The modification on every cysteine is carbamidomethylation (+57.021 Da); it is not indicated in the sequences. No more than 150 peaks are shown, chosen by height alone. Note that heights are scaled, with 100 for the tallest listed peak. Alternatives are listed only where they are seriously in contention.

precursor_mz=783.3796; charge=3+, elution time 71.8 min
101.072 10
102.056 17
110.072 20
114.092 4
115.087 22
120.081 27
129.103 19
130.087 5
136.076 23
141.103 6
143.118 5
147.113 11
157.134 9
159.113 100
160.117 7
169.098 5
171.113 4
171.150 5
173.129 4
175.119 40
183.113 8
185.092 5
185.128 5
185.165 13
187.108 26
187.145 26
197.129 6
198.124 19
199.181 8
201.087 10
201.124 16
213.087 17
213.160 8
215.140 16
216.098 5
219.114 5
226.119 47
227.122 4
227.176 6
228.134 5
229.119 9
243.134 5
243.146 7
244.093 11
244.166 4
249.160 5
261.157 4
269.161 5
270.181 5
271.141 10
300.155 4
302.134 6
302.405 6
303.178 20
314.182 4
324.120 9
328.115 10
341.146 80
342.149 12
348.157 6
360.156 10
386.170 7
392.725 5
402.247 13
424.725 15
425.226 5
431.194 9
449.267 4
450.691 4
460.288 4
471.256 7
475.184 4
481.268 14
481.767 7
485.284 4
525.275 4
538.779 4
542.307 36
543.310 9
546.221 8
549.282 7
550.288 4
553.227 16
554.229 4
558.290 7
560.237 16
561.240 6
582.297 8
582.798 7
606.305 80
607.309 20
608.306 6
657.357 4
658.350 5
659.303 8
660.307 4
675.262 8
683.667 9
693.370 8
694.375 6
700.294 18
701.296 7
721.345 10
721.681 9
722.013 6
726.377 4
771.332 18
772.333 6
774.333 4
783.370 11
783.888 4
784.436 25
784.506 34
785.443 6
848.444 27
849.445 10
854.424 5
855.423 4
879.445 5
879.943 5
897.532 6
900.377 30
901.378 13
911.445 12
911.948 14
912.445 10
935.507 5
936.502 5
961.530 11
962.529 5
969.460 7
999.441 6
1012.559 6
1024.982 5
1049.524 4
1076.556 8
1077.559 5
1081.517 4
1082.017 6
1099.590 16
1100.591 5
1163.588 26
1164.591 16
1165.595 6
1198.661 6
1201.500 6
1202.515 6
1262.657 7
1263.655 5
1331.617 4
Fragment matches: 101.072 (Imm-Q) | 102.056 (Imm-E) | 120.081 (Imm-F) | 159.113 (a2) | 160.117 (a2 isotope) | 169.098 (b2-H2O) | 175.119 (y1) | 187.108 (b2) | 300.155 (int. AEV) | 302.134 (int. VSD) | 303.178 (y2) | 328.115 (int. DPD) | 341.146 (int. PQD) | 342.149 (int. PQD isotope) | 348.157 (int. FAE) | 360.156 (int. PDF) | 392.725 (y6-CH4SO 2+) | 402.247 (y3) | 424.725 (y6 2+) | 425.226 (y6 2+ isotope) | 431.194 (int. PDFA) | 449.267 (y7-CH4SO 2+) | 471.256 (int. DLK[GG]) | 475.184 (int. DPDF) | 481.268 (y7 2+) | 481.767 (y7 2+ isotope) | 485.284 (y4-CH4SO) | 538.779 (y8 2+) | 542.307 (y5-CH4SO) | 543.310 (y5-CH4SO isotope) | 549.282 (y4) | 550.288 (y4 isotope) | 553.227 (int. PQDPD) | 554.229 (int. PQDPD isotope) | 558.290 (int. SDLK[GG]) | 560.237 (int. PDFAE) | 561.240 (int. PDFAE isotope) | 582.297 (y9 2+) | 582.798 (y9 2+ isotope) | 606.305 (y5) | 607.309 (y5 isotope) | 659.303 (int. PDFAEV) | 660.307 (int. PDFAEV isotope) | 700.294 (int. PQDPDF) | 701.296 (int. PQDPDF isotope) | 721.345 (y18 3+) | 721.681 (y18 3+ isotope) | 722.013 (y18 3+ 2nd isotope) | 848.444 (y6) | 849.445 (y6 isotope) | 879.445 (y15-CH4SO 2+) | 879.943 (y15-CH4SO 2+ isotope) | 897.532 (y7-CH4SO) | 911.445 (y15 2+) | 911.948 (y15 2+ isotope) | 912.445 (y15 2+ 2nd isotope) | 961.530 (y7) | 962.529 (y7 isotope) | 1012.559 (y8-CH4SO) | 1049.524 (y18-CH4SO 2+) | 1076.556 (y8) | 1077.559 (y8 isotope) | 1081.517 (y18 2+) | 1082.017 (y18 2+ isotope) | 1099.590 (y9-CH4SO) | 1100.591 (y9-CH4SO isotope) | 1163.588 (y9) | 1164.591 (y9 isotope) | 1165.595 (y9 2nd isotope) | 1198.661 (y10-CH4SO) | 1262.657 (y10) | 1263.655 (y10 isotope)
First choice: SVPQDPDFAEVSDLK[GG]GM[Oxidation]VQR [near certain]
Calculated monoisotopic mass: 2347.1114 Da
Explained intensity: 57%
Source protein: Zinc finger protein with KRAB and SCAN domains 5 (ZKSCAN5, Q9Y2L8)
Protein positions: 289-308
Precursor neutral mass: 2347.117 Da

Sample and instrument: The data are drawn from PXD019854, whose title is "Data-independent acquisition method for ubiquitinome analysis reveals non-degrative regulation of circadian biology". The sample material stems from Homo sapiens. The study develops a data-independent acquisition workflow for antibody-enriched diGly (ubiquitin remnant) peptides and applies it to TNF signaling and the circadian ubiquitinome in human cell lines. Experimental condition: strain: U2OS; material: cells; treatment: MG132 (proteasome inhibitor); dose: 10 µM; time: 4 h; medium: DMEM with 10% fetal bovine serum; extract: diGly (K-ε-GG) antibody enrichment; fraction: pool P1. Proteolytic enzyme: trypsin. Spectra were acquired by HCD fragmentation; the instrument was Q Exactive.